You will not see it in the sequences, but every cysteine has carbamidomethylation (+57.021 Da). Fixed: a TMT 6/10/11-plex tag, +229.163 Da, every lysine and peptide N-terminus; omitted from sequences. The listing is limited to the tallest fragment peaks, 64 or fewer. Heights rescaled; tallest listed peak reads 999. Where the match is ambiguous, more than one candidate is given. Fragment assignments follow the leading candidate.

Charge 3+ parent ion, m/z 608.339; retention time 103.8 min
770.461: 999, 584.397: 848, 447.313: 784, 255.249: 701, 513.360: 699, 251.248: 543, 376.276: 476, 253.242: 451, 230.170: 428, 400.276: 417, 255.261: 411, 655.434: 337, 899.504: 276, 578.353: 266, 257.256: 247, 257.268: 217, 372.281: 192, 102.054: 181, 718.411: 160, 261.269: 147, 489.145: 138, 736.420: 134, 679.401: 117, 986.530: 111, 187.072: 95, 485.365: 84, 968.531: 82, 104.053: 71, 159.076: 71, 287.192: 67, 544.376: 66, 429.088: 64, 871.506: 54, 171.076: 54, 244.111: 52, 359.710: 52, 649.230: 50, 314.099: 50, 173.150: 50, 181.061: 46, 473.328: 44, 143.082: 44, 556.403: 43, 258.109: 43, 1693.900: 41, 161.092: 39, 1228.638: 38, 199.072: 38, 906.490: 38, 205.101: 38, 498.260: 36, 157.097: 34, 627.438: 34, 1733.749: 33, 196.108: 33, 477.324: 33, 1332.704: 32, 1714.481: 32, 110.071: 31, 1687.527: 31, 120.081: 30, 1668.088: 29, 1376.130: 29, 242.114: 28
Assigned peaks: 770.46 -> b6; 584.40 -> b4; 447.31 -> y2; 513.36 -> b3; 376.28 -> y1; 230.17 -> cleaved tag; 400.28 -> b2; 655.43 -> b5; 899.50 -> b7; 578.35 -> y3; 372.28 -> a2; 102.05 -> imm E; 718.41 -> y5-H2O; 736.42 -> y5; 679.40 -> y4; 986.53 -> b8; 187.07 -> int AD; 485.37 -> a3; 968.53 -> b8-H2O; 104.05 -> imm M; 159.08 -> int TG; 287.19 -> b1; 871.51 -> a7; 359.71 -> y5-H2O++; 143.08 -> int AA; 556.40 -> a4; 258.11 -> int AAD; 906.49 -> y7-H2O; 627.44 -> a5
Match: GILAADESTGTMAK
Assignment confidence: near certain
Formula: C72[13C]8H137N17[15N]2O26S | Theoretical neutral mass: 1821.9912 Da | Explained intensity: 65% | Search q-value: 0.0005 | Neutral mass: 1821.995 Da | Order not shown by the fragments: none

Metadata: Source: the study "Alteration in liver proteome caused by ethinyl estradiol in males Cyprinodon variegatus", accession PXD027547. Sample species: Cyprinodon variegatus. Recorded for this sample: run type: fraction series; material: liver; sex: male; TMT mix: 5 ethinyl estradiol 100 ng/L pools and 5 solvent control (DMSO) pools; time: 7 days exposure. Peptides were generated by digestion with trypsin. The peptides were measured on LTQ Orbitrap Elite.